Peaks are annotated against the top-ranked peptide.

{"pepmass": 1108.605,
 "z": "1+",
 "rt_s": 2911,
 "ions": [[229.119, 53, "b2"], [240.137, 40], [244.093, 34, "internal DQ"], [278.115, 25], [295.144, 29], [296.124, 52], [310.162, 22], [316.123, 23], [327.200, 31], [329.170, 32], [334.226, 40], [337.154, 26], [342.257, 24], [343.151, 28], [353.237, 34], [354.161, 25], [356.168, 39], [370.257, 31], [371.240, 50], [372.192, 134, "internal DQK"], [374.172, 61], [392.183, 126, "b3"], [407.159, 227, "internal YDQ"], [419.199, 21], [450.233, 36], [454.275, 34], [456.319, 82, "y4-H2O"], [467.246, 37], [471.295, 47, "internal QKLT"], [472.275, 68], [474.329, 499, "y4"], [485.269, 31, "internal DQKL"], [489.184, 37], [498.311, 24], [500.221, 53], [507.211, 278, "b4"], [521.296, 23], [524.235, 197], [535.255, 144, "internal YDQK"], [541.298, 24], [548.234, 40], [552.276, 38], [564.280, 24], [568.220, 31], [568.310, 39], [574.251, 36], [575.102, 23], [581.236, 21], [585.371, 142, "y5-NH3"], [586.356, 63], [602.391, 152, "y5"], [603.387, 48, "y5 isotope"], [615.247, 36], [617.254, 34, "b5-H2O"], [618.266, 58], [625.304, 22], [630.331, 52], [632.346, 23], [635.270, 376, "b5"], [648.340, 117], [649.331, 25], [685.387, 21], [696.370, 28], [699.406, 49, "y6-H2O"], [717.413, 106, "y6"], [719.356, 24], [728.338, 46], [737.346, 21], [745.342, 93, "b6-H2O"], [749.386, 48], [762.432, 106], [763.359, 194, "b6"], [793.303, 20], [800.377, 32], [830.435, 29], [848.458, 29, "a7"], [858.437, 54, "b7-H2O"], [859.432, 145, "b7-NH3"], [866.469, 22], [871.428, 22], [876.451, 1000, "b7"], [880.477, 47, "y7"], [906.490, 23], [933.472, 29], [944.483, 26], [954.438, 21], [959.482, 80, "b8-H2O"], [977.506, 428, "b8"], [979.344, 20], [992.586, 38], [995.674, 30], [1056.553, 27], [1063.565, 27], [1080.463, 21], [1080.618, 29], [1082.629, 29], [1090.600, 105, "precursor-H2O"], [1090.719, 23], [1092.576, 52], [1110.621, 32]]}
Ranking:
1) DIYDQKLTL [99%]
Monoisotopic mass: 1107.5812 Da
Intensity explained: 64%
Bond coverage: 7 of 8
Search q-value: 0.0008
Neutral mass: 1107.598 Da
Order not shown by the fragments: D1-I2

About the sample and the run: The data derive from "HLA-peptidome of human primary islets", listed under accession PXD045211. Material from Homo sapiens was analysed. Conditions of this sample: material: pancreatic islets; clinical group: non-diabetic donor; treatment: none (untreated); extract: HLA class I-bound peptides (W6/32 immunoprecipitation). The spectra come from peptides that were not subjected to protease digestion. Note that the instrument was timsTOF SCP.